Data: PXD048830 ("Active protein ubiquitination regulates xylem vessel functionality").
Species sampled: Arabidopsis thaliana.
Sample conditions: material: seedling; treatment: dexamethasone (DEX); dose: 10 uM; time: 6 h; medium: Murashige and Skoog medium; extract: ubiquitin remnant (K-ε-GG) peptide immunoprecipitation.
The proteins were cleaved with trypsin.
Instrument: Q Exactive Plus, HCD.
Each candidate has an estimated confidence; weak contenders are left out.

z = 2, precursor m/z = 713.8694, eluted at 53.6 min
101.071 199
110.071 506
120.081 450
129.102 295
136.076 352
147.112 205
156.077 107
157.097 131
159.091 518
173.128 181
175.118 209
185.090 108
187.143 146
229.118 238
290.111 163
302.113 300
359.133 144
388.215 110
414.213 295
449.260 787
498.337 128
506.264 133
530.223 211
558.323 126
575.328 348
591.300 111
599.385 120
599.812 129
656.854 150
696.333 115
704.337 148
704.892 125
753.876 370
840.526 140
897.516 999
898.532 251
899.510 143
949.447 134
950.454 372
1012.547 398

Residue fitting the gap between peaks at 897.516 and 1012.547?
The step is 115.031; aspartate (D) has residue mass 115.027 and matches it.

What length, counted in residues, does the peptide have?
Length: 12 residues.

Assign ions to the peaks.
147.112 (y1); 388.215 (y4); 558.323 (y6); 897.516 (y8); 449.260 (y8 2+); 1012.547 (y9); 599.812 (y10 2+); 229.118 (b2); 530.223 (b4); 129.102 (y1-H2O); 591.300 (y10-NH3 2+); 159.091 (W immonium)

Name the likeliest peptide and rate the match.
LDWDPK[GG]GISGPK
Estimated probability: 99%

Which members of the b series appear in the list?
b2 and b4.